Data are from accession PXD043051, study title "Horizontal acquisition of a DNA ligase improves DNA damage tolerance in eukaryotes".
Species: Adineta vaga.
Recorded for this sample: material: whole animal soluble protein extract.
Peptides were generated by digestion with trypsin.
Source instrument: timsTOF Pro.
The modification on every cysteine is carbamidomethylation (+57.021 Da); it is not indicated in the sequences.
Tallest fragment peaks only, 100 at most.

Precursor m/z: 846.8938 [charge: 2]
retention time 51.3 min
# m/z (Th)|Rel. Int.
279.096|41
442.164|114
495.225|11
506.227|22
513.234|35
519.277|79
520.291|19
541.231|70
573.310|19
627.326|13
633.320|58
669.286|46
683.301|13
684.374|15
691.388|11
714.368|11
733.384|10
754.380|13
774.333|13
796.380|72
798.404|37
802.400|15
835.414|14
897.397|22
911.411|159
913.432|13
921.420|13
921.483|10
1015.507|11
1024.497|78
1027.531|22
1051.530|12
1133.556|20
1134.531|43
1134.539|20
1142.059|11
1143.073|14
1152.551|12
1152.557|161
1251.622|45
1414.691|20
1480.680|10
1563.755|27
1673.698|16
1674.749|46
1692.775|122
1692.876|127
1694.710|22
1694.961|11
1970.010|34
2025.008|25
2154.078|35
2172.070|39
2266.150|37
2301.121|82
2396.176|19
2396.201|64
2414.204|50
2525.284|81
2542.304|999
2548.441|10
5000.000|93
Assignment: YDYVQLDYNPSTSK
ID confidence: 99%
Other candidates: none close
Molecular formula: C76H109N17O27
Monoisotopic mass: 1691.7679 Da
Mass error: +3.0 ppm
Share of listed intensity explained: 30%
Backbone bonds with an ion: 8 of 13
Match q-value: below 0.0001
Order taken from the database: Y1-D2, P10-K14
Assignments:
ion	m/z
y8	911.411
parent	1692.775
b3	442.164
y5	519.277
y9	1024.497
y7	796.380
b4	541.231
y6	633.320
b5	669.286
y11	1251.622
b2	279.096
a4	513.234
int. DYVQ	506.227
b7	897.397
y12	1414.691
y10-H2O	1134.539
y10	1152.551